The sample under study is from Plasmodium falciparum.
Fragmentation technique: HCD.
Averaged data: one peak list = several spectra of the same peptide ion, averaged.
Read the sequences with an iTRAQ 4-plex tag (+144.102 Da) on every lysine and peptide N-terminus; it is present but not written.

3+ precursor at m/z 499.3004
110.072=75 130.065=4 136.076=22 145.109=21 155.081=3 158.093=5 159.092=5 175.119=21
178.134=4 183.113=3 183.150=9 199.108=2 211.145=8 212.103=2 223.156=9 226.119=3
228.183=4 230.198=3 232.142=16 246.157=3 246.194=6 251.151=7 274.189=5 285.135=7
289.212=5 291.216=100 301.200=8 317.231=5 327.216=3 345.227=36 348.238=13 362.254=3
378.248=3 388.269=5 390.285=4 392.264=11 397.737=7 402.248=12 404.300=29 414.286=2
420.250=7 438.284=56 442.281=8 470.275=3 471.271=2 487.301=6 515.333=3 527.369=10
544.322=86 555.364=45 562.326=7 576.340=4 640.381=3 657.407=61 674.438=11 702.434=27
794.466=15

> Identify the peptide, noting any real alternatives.
SIPIFHIGNVVR [99%]

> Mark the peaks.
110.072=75[immonium H] 130.065=4[n/a] 136.076=22[n/a] 145.109=21[whole tag] 155.081=3[n/a] 158.093=5[y1-17] 159.092=5[n/a] 175.119=21[y1]
178.134=4[n/a] 183.113=3[n/a] 183.150=9[int. IP-28] 199.108=2[n/a] 211.145=8[int. IP] 212.103=2[n/a] 223.156=9[int. HI-28] 226.119=3[n/a]
228.183=4[n/a] 230.198=3[n/a] 232.142=16[b1] 246.157=3[n/a] 246.194=6[n/a] 251.151=7[int. HI] 274.189=5[y2] 285.135=7[int. FH]
289.212=5[n/a] 291.216=100[n/a] 301.200=8[n/a] 317.231=5[a2] 327.216=3[b2-18] 345.227=36[b2] 348.238=13[n/a] 362.254=3[n/a]
378.248=3[n/a] 388.269=5[n/a] 390.285=4[n/a] 392.264=11[n/a] 397.737=7[y7^2] 402.248=12[n/a] 404.300=29[n/a] 414.286=2[a3]
420.250=7[b6^2] 438.284=56[n/a] 442.281=8[b3] 470.275=3[y4-17] 471.271=2[y8^2] 487.301=6[y4] 515.333=3[n/a] 527.369=10[a4]
544.322=86[y5] 555.364=45[b4] 562.326=7[b9^2] 576.340=4[y10^2] 640.381=3[y6-17] 657.407=61[y6] 674.438=11[a5] 702.434=27[b5]
794.466=15[y7]

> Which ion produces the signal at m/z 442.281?
m/z 442.281 is identified as b3, representing the first 3 residues (SIP), charge 1+.

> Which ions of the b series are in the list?
b1, b2, b3, b4, b5, b6 and b9.